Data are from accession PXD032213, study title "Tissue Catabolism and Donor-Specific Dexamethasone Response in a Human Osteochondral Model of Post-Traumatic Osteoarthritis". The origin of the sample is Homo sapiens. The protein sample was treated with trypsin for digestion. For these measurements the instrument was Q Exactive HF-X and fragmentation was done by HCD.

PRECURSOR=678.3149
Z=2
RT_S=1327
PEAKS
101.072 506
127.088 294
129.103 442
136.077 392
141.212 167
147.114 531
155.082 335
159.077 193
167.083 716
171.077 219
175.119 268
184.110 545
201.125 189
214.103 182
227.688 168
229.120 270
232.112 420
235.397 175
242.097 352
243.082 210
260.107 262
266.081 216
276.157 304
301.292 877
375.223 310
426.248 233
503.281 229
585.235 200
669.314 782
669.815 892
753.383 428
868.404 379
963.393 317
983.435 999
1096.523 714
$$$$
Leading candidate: QMIDN[Deamidated]SYQVEK (99%)
Modifications: deamidation on N5 | Error: +5.7 ppm | Intensity explained: 67% | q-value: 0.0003 | Observed mass: 1354.615 Da
Peak assignments:
- a1, 101.072
- y1-H2O, 129.103
- imm Y, 136.077
- y1, 147.114
- internal-ID-CO, 201.125
- internal-ID, 229.120
- a2, 232.112
- b2-H2O, 242.097
- b2-NH3, 243.082
- b2, 260.107
- y2, 276.157
- y3, 375.223
- y4, 503.281
- b5-H2O, 585.235
- prec-H2O++, 669.314
- prec-H2O++ isotope, 669.815
- y6, 753.383
- y7, 868.404
- b8-H2O, 963.393
- y8, 983.435
- y9, 1096.523